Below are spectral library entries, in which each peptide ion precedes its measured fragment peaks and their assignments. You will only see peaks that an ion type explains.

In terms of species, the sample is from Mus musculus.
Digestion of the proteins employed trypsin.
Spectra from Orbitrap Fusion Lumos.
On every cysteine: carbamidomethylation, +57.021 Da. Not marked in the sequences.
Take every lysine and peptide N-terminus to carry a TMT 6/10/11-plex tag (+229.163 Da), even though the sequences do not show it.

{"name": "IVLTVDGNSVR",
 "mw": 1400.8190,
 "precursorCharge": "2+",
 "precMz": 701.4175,
 "moz": [230.170, 532.284, 315.259, 343.254, 1059.578, 442.322, 175.118, 870.550, 656.454, 960.509, 555.406, 847.427, 746.380, 692.410, 927.570, 274.187, 344.192, 755.523, 458.235, 647.310, 638.444, 1041.612, 1110.636, 158.092],
 "abundance": [999, 733, 329, 324, 287, 261, 237, 183, 178, 169, 153, 136, 68, 67, 56, 49, 49, 49, 48, 48, 45, 43, 41, 38],
 "assignment": ["cleaved tag", "y5", "a1", "b1", "y10", "b2", "y1", "b6", "b4", "y9", "b3", "y8", "y7", "precursor-H2O(2+)", "b7", "y2", "y3-NH3", "b5", "y4-NH3", "y6", "b4-H2O", "b8", "b9-H2O", "y1-NH3"]}
Match confidence: high, 99%

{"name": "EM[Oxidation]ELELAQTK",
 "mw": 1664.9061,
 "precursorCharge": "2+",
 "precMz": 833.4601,
 "moz": [230.169, 813.419, 676.418, 331.217, 477.322, 571.291, 359.212, 789.503, 605.382, 926.502, 376.275, 918.548, 877.417, 997.539, 684.376, 1125.595, 1243.713, 1031.630, 990.500, 442.249, 748.375, 1160.665, 588.353, 635.291, 1061.539, 824.451, 1189.595],
 "abundance": [999, 716, 430, 428, 406, 403, 377, 358, 355, 345, 328, 235, 209, 200, 199, 178, 170, 166, 132, 121, 98, 96, 92, 88, 84, 81, 75],
 "assignment": ["cleaved tag", "b5-CH4SO", "y4", "a1", "y2", "b3-CH4SO", "b1", "y5", "y3", "b6-CH4SO", "y1", "y6", "b5", "b7-CH4SO", "b4-CH4SO", "b8-CH4SO", "y9-CH4SO", "y7", "b6", "b2-CH4SO", "b4", "y8", "y3-NH3", "b3", "b7", "precursor-H2O(2+)", "b8"]}
Match confidence: high, 99%

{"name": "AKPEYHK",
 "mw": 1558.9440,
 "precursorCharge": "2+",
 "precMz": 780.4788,
 "moz": [230.170, 902.493, 658.465, 376.276, 630.470, 513.334, 884.560, 676.398, 1047.623, 301.207, 1019.628, 630.379, 1184.681, 856.565, 273.212, 1156.686, 1259.749, 442.784, 884.483, 771.474, 805.441, 455.318, 592.845, 527.224, 524.315],
 "abundance": [999, 650, 483, 394, 280, 226, 214, 209, 144, 138, 132, 115, 90, 88, 77, 72, 66, 51, 45, 44, 38, 35, 32, 27, 26],
 "assignment": ["cleaved tag", "y5", "b2", "y1", "a2", "y2", "b4", "y3", "b5", "b1", "a5", "y6(2+)", "b6", "a4", "a1", "a6", "y6", "b4(2+)", "y5-H2O", "precursor-H2O(2+)", "y4", "KP internal", "b6(2+)", "PEYH internal", "b5(2+)"]}
Match confidence: high, 99%

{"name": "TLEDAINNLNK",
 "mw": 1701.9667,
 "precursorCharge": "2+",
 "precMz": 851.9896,
 "moz": [230.170, 688.371, 759.408, 331.217, 1015.608, 376.275, 831.488, 490.318, 872.492, 573.344, 1100.578, 444.302, 986.536, 1130.637, 717.444, 1372.761, 303.222, 1213.664, 603.402, 944.569, 545.349, 1259.677, 814.457, 1327.712, 416.307, 731.414, 1310.672, 1072.583],
 "abundance": [999, 926, 474, 373, 305, 290, 262, 257, 223, 216, 210, 182, 166, 139, 132, 108, 108, 105, 104, 86, 81, 74, 72, 70, 59, 50, 48, 36],
 "assignment": ["cleaved tag", "b4", "b5", "b1", "y7", "y1", "y5", "y2", "b6", "b3", "b8", "b2", "b7", "y8", "y4", "y10", "a1", "b9", "y3", "y6", "a3", "y9", "y5-NH3", "b10", "a2", "a5", "b10-NH3", "a8"]}
Match confidence: high, 99%

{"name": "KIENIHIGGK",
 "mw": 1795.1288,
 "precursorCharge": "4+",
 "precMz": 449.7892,
 "moz": [943.596, 490.318, 1028.686, 110.071, 829.554, 230.170, 1056.681, 915.602, 603.403, 433.297, 376.275, 898.574, 294.217, 223.155, 463.790, 350.761, 251.150, 740.461, 597.375],
 "abundance": [999, 599, 409, 380, 333, 230, 220, 218, 180, 54, 52, 42, 39, 29, 27, 25, 18, 15, 15],
 "assignment": ["b4", "y3", "a5", "Imm-H", "b3", "cleaved tag", "b5", "a4", "y4", "y2", "y1", "precursor(2+)", "b1(2+)", "IH-CO internal", "b4-NH3(2+)", "b2(2+)", "IH internal", "y5", "b6(2+)"]}
Match confidence: high, 99%